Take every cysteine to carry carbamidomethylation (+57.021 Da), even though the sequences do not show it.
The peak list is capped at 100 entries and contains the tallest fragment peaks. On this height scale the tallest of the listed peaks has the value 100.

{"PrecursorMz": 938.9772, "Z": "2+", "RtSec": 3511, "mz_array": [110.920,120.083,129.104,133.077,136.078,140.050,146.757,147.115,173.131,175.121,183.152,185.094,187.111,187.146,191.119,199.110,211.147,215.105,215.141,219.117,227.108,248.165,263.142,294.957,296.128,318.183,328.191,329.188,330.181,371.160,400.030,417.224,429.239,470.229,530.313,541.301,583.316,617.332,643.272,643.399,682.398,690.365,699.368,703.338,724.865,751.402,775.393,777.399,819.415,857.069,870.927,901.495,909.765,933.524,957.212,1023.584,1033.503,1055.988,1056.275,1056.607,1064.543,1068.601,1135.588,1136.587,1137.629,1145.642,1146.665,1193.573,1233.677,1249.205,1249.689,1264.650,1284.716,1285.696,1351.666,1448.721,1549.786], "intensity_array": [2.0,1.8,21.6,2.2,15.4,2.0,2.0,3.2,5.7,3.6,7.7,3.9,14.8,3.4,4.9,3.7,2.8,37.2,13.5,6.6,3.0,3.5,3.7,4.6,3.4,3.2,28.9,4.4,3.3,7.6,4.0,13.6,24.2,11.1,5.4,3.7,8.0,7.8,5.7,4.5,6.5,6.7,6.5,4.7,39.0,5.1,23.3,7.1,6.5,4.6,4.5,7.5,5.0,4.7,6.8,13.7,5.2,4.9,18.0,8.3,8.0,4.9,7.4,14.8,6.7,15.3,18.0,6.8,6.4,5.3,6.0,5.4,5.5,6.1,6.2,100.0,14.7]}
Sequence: DVLTPSEAYEELLNQR
How sure: 99%
Error: +9.8 ppm | Bonds covered: 10 of 15 | Source protein: Centrosome and spindle pole-associated protein 1 (CSPP1, Q1MSJ5) | Precursor neutral mass: 1875.940 Da
Identified fragments:
imm Y: 136.078
y1: 175.121
int(PS): 185.094
a2: 187.111
int(LT-CO): 187.146
int(TP): 199.110
b2: 215.105
int(LT): 215.141
b3: 328.191
y3: 417.224
b4: 429.239
y4: 530.313
y5: 643.399
y12++: 724.865
y13++: 775.393
y8: 1064.543
y9: 1135.588
y11: 1351.666
y12: 1448.721

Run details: The sample material stems from Homo sapiens. Protein digestion was performed with trypsin. Acquired with HCD fragmentation.